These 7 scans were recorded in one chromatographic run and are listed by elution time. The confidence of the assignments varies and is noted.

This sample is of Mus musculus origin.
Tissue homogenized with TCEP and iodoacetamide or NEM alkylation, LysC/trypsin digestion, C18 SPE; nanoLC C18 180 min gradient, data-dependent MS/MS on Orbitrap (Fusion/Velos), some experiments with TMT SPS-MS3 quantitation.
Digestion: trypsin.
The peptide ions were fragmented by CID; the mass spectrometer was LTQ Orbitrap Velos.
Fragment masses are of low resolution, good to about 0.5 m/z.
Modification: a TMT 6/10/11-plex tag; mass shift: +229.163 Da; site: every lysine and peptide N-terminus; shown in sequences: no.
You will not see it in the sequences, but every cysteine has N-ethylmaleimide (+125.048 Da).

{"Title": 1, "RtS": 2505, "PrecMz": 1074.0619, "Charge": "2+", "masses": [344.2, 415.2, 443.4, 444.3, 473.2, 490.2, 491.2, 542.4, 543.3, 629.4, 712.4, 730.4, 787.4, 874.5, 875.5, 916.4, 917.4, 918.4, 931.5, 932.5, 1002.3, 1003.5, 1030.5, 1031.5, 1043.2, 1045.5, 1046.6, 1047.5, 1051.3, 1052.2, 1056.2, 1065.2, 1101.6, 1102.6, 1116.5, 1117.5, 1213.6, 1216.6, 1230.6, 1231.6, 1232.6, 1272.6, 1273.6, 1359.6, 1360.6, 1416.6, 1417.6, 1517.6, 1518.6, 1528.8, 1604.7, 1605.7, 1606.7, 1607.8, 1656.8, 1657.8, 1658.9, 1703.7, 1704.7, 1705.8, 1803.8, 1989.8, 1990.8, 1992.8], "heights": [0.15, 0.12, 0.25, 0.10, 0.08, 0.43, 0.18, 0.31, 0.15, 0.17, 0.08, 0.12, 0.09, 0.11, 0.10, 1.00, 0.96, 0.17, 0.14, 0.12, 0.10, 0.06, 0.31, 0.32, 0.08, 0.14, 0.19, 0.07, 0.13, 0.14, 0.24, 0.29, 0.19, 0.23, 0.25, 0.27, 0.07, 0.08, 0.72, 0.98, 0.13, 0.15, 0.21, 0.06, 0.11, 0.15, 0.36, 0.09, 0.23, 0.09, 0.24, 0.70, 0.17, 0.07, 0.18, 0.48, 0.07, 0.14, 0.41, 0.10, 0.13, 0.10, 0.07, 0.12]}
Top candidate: NVVSTGSGVAEPSLEPSMR with an M+1 precursor (0.99)
PTMs: only the fixed ones; Protein's organism: Mus musculus
Peak annotations: 344.2 -> b1; 415.2 -> a2; 443.4 -> b2; 473.2 -> y4-NH3; 490.2 -> y4; 491.2 -> y4 iso1; 542.4 -> b3; 543.3 -> b3 iso1; 629.4 -> b4; 712.4 -> b5-H2O; 730.4 -> b5; 787.4 -> b6; 874.5 -> b7; 916.4 -> y8; 931.5 -> b8; 1030.5 -> b9; 1045.5 -> y9; 1101.6 -> b10; 1116.5 -> y10; 1213.6 -> b11-NH3; 1230.6 -> b11; 1272.6 -> y12; 1359.6 -> y13; 1416.6 -> y14; 1517.6 -> y15; 1604.7 -> y16; 1656.8 -> b15; 1703.7 -> y17

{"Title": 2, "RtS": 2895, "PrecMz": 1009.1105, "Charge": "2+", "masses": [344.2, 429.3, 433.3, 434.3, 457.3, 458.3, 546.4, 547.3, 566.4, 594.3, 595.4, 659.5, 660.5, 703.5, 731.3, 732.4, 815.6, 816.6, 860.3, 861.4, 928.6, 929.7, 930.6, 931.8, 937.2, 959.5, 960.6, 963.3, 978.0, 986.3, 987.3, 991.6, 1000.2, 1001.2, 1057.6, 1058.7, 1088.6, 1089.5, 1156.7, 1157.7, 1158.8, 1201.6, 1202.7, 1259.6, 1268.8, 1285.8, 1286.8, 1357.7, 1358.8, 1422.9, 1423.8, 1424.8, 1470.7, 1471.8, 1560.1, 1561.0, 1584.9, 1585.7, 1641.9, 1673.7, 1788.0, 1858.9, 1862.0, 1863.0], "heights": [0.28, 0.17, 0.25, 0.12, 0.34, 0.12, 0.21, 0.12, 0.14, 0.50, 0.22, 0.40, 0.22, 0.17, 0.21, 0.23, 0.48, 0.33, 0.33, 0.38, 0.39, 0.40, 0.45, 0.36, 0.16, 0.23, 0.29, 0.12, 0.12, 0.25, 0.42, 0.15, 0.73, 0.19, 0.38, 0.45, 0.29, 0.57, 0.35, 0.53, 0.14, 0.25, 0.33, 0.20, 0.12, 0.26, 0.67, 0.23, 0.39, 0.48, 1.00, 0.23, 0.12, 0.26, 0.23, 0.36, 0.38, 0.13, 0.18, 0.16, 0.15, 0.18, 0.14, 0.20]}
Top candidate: NLHHEVELGVLLGK with an M+1 precursor (0.98)
PTMs: only the fixed ones; Protein's organism: Mus musculus
Peak annotations: 344.2 -> b1; 429.3 -> a2; 433.3 -> y2; 457.3 -> b2; 458.3 -> b2 iso1; 546.4 -> y3; 566.4 -> a3; 594.3 -> b3; 595.4 -> b3 iso1; 659.5 -> y4; 660.5 -> y4 iso1; 731.3 -> b4; 815.6 -> y6; 860.3 -> b5; 928.6 -> y7; 959.5 -> b6; 1057.6 -> y8; 1088.6 -> b7; 1156.7 -> y9; 1201.6 -> b8; 1285.8 -> y10; 1357.7 -> b10; 1422.9 -> y11; 1470.7 -> b11; 1560.1 -> y12

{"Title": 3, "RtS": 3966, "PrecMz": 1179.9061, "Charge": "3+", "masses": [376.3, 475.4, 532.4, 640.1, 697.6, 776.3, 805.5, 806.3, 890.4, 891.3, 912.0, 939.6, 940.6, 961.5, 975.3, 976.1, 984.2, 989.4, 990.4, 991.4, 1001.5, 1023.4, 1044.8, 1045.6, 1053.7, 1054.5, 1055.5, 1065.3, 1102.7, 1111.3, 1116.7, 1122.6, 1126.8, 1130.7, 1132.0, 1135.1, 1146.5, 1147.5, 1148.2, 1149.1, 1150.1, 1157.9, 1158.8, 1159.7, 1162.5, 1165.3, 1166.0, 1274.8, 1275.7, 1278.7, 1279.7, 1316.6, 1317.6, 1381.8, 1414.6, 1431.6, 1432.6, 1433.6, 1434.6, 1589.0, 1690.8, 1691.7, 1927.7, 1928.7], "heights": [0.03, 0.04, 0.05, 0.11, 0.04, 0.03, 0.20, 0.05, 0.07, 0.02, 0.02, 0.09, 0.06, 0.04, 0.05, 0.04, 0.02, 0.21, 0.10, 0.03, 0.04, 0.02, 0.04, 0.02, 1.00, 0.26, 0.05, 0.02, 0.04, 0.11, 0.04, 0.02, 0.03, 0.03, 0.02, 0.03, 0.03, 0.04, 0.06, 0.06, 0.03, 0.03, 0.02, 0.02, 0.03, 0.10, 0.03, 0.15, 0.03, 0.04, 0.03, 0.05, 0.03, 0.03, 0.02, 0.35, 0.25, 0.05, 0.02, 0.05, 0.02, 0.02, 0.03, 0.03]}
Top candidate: MSAQENVPVMN(deam)GVAGPDSEDYNPWADRK with an M+1 precursor (0.85); else MSAQENVPVMNGVAGPDSEDYN(deam)PWADRK with an M+1 precursor (0.05)
PTMs: deamidation on N11; Protein's organism: Mus musculus
Peak annotations (first sequence): 376.3 -> y1; 532.4 -> y2; 640.1 -> y8 2+; 776.3 -> b5; 805.5 -> y11 2+; 890.4 -> b6; 891.3 -> b6 iso1; 939.6 -> y14 2+; 961.5 -> a7; 989.4 -> b7; 990.4 -> b7 iso1; 1001.5 -> y6; 1053.7 -> y17 2+; 1111.3 -> y18 2+; 1274.8 -> y21 2+; 1278.7 -> y8; 1279.7 -> y8 iso1; 1316.6 -> b10; 1317.6 -> b10 iso1; 1414.6 -> b11-NH3; 1431.6 -> b11; 1432.6 -> b11 iso1; 1589.0 -> y27 2+

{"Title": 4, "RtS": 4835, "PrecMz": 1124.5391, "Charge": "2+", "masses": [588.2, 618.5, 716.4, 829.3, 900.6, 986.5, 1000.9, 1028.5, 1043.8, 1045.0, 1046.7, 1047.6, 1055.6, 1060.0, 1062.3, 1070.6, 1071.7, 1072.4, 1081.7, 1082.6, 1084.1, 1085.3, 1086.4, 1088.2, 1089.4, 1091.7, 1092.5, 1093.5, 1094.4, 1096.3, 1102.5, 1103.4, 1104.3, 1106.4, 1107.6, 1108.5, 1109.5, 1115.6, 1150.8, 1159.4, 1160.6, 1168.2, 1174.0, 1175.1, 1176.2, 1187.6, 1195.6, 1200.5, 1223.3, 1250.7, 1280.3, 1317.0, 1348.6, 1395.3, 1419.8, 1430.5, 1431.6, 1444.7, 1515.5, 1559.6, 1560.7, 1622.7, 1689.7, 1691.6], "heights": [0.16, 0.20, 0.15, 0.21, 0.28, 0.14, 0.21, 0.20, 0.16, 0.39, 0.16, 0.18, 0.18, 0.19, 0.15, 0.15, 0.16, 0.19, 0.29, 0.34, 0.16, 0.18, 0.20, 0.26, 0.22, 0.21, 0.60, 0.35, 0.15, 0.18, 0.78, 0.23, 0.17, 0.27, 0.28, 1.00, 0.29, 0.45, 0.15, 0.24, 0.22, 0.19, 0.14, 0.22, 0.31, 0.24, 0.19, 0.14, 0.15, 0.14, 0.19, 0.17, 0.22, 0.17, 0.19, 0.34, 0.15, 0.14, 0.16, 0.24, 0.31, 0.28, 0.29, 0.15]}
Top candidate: SLEEECESSLCTPALR with an M+2 precursor (0.30)
Peak annotations: 1072.4 -> y9; 1348.6 -> b9; 1689.7 -> b11

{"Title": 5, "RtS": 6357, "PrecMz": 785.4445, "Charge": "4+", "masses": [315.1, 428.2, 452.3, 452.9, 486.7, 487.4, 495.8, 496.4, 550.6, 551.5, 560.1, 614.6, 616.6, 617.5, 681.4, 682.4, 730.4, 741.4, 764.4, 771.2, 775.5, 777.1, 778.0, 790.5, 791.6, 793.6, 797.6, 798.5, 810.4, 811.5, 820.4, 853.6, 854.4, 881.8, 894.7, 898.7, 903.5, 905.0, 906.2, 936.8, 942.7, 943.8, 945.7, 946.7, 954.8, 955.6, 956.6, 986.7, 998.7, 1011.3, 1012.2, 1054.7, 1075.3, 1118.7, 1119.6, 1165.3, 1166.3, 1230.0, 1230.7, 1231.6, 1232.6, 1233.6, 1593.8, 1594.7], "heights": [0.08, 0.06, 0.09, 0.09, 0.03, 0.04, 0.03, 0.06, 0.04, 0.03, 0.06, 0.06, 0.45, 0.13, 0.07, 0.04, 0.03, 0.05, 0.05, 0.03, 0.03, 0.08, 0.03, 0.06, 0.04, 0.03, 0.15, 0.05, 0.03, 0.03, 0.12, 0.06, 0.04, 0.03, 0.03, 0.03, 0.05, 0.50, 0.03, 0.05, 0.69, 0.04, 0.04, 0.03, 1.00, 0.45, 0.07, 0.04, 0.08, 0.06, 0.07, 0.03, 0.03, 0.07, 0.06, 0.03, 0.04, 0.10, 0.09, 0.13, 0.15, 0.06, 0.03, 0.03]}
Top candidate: ATFLQISQIPQEN(deam)SAIKEPGVLPAQ (0.50); else ATFLQISQIPQ(deam)ENSAIKEPGVLPAQ (0.30); else ATFLQISQ(deam)IPQENSAIKEPGVLPAQ (0.10)
Protein's organism: Mus musculus
Peak annotations (first sequence): 315.1 -> y3; 428.2 -> y4; 452.3 -> b6 2+; 616.6 -> b9 2+; 681.4 -> y7; 790.5 -> b5; 810.4 -> y8; 894.7 -> b14 2+; 903.5 -> b6; 954.8 -> y16 2+; 986.7 -> b16 2+; 1011.3 -> y17 2+; 1075.3 -> y18 2+; 1165.3 -> b17 2+; 1230.0 -> b18 2+ or y21-H2O 2+; 1231.6 -> b9

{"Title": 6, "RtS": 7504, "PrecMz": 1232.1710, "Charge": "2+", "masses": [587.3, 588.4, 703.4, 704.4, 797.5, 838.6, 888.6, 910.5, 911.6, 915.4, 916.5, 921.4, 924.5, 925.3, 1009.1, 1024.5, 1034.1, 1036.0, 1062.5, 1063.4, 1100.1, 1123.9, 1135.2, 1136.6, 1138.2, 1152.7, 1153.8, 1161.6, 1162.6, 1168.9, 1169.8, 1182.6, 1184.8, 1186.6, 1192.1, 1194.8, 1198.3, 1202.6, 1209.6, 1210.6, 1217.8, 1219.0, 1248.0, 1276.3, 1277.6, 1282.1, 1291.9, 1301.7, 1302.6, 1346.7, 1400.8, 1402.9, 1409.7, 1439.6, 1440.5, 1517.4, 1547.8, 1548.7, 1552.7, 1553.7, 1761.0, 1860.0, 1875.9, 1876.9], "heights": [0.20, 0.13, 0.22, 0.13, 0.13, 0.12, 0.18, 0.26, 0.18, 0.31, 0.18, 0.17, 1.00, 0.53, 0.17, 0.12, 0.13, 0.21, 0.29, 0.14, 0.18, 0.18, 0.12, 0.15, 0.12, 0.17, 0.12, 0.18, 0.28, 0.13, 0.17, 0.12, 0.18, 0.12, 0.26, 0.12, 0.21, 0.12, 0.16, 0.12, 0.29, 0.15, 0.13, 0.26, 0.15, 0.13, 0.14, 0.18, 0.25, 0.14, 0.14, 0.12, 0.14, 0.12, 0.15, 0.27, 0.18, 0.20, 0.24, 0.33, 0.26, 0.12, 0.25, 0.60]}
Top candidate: HGYPLILYDVFPDVCK with an M+1 precursor (0.99)
PTMs: only the fixed ones; Protein's organism: Mus musculus
Peak annotations: 587.3 -> b3; 703.4 -> y3; 797.5 -> b5; 910.5 -> b6; 911.6 -> b6 iso1; 915.4 -> y5; 916.5 -> y5 iso1; 1062.5 -> y6; 1063.4 -> y6 iso1; 1161.6 -> y7; 1186.6 -> b8; 1301.7 -> b9; 1400.8 -> b10; 1439.6 -> y9; 1547.8 -> b11; 1548.7 -> b11 iso1; 1552.7 -> y10; 1875.9 -> y13

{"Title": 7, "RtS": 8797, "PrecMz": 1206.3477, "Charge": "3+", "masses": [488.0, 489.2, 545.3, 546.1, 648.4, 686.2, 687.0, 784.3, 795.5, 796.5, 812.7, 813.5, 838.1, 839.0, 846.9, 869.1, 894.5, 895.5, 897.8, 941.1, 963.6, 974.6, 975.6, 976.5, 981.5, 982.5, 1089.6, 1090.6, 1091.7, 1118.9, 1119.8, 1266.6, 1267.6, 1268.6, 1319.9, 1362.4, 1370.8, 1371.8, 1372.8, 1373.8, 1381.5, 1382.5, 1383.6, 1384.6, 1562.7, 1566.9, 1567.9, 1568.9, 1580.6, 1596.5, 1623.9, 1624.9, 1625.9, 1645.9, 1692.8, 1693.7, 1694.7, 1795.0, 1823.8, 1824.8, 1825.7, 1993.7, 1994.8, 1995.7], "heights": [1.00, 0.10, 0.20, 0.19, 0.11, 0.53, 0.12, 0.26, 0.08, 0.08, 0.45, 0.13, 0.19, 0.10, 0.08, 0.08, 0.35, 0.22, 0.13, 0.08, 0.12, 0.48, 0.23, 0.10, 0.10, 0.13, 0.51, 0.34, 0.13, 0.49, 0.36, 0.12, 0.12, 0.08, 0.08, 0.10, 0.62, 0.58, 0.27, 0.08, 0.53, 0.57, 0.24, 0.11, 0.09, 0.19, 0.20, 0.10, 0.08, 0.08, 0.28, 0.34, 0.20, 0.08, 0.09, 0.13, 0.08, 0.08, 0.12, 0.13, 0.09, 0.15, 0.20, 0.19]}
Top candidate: VVGYFVSGCDPTIMGIGPVPAIN(deam)GALKK (0.95)
PTMs: deamidation on N23; Protein's organism: Mus musculus
Peak annotations: 488.0 -> y5 2+; 545.3 -> y6 2+; 648.4 -> b4; 686.2 -> y9 2+; 795.5 -> b5; 812.7 -> y12 2+; 846.9 -> b13 2+; 869.1 -> y13 2+; 894.5 -> b6; 895.5 -> b6 iso1; 897.8 -> y14 2+; 941.1 -> b15 2+; 974.6 -> y5; 975.6 -> y5 iso1; 981.5 -> b7; 1089.6 -> y6; 1090.6 -> y6 iso1; 1118.9 -> y18 2+; 1266.6 -> b9; 1267.6 -> b9 iso1; 1362.4 -> y22 2+; 1370.8 -> y9; 1371.8 -> y9 iso1; 1381.5 -> b10; 1382.5 -> b10 iso1; 1566.9 -> y11 or y25 2+; 1623.9 -> y12; 1624.9 -> y12 iso1; 1692.8 -> b13; 1823.8 -> b14; 1824.8 -> b14 iso1